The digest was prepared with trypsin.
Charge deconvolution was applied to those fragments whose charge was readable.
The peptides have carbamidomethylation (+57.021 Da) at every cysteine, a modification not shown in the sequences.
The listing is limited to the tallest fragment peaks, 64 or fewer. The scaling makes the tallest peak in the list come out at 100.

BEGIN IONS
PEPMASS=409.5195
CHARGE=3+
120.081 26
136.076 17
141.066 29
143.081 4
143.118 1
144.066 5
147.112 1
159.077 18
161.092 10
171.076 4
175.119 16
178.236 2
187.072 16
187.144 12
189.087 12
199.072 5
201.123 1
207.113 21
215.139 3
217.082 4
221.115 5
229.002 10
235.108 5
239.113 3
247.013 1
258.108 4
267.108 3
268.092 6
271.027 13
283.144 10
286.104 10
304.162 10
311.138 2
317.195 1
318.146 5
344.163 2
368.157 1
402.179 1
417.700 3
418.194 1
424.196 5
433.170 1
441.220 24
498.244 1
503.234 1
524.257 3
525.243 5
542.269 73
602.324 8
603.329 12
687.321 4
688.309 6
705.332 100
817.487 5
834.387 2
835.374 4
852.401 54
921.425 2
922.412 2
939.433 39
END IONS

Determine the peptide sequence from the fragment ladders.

The neutral mass calculated from the precursor m/z 409.5195 and charge 3+ is 1225.537 Da.

With water plus a proton (19.018) as the starting point, the y ladder from the C-terminus reads:
y1 175.119: +156.101 = R
y2 304.162: +129.043 = E
y3 441.220: +137.058 = H
y4 542.269: +101.049 = T
y5 705.332: +163.063 = Y
y6 852.401: +147.069 = F
y7 939.433: +87.032 = S
From the last y ion up to MH+: 287.11 = maybe T + W; order not shown

Together the steps give {287.11}SFYTHER, with each open stretch written as its mass.

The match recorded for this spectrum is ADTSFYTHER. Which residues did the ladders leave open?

287.11: ADT, 287.112 by calculation
The whole peptide comes to 1225.536 Da, against 1225.537 measured.

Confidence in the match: 99%
Annotation: 705.332 is y5; 542.269 is y4; 852.401 is y6; 939.433 is y7; 120.081 is imm. F; 441.220 is y3; 207.113 is SF-CO internal; 159.077 is a2; 136.076 is imm. Y; 175.119 is y1; 187.072 is b2; 189.087 is TS internal; 304.162 is y2; 283.144 is FY-CO internal; 161.092 is TS-CO internal; 688.309 is y5-NH3; 221.115 is y3++; 235.108 is SF internal; 199.072 is DT-H2O internal; 424.196 is y3-NH3; 525.243 is y4-NH3; 171.076 is TS-H2O internal; 217.082 is DT internal; 835.374 is y6-NH3; 687.321 is y5-H2O; 417.700 is y6-H2O++; 239.113 is TH internal; 524.257 is y4-H2O; 267.108 is HE internal; 922.412 is y7-NH3; 921.425 is y7-H2O; 834.387 is y6-H2O; 311.138 is FY internal; 344.163 is y5-H2O++; 402.179 is YTH internal; 418.194 is y6-NH3++; 368.157 is THE internal